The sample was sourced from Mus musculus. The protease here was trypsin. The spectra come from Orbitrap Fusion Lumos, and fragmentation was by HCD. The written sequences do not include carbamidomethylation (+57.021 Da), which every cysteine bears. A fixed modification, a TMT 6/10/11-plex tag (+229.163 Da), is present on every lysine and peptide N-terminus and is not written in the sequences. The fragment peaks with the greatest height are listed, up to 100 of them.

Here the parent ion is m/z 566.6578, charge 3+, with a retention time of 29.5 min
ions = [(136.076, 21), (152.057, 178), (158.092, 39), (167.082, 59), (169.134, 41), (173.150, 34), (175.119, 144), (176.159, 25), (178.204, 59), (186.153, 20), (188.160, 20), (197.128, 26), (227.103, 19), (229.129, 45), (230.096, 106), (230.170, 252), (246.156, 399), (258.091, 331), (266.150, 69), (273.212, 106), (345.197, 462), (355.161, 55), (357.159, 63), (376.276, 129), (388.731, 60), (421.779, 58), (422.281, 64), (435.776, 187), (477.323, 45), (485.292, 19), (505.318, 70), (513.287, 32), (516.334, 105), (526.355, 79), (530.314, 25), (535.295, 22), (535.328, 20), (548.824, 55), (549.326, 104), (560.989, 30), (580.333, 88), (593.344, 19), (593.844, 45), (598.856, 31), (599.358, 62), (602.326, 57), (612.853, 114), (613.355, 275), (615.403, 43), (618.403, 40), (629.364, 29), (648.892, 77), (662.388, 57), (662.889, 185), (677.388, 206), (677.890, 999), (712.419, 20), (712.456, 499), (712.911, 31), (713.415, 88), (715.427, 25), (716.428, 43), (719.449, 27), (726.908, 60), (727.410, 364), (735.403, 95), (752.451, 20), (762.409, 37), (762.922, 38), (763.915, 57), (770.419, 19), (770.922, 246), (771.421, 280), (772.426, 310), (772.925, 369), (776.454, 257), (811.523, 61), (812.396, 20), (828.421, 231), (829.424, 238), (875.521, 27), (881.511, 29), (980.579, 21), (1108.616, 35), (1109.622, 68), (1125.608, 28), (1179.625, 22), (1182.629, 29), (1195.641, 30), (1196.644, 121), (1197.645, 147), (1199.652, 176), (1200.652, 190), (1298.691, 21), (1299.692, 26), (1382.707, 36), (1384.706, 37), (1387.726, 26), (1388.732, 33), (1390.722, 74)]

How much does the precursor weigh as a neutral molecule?
The calculation (m/z − 1.00728) × 3 returns 1696.952 Da.

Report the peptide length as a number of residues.
Peptide length = 11 residues.

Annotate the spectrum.
175.119 [y1 +R] | 246.156 [y2 +A] | 602.326 [y5 +QVE] | 828.421 [y7 +PE] | 593.344 [y8++ +K] | 677.388 [y10++ +PA] | 345.197 [b1 +D] | 513.287 [b3 +PA] | 435.776 [b4++ +K] | 548.824 [b6++ +PE] | 612.853 [b7++ +Q] | 662.388 [b8++ +V] | 726.908 [b9++ +E] | 158.092 [y1-NH3] | 229.129 [y2-NH3] | 485.292 [a3] | 355.161 [internal PEQ] | 526.355 [internal PAK] | 712.419 [internal KPEQ] | 752.451 [internal PAKPE] | 230.170 [tag ion] | 829.424 [y7 isotope]

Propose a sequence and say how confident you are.
  DPAKPEQVEAR (confidence 0.99)

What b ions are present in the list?
b1, b3, b4, b6, b7, b8 and b9.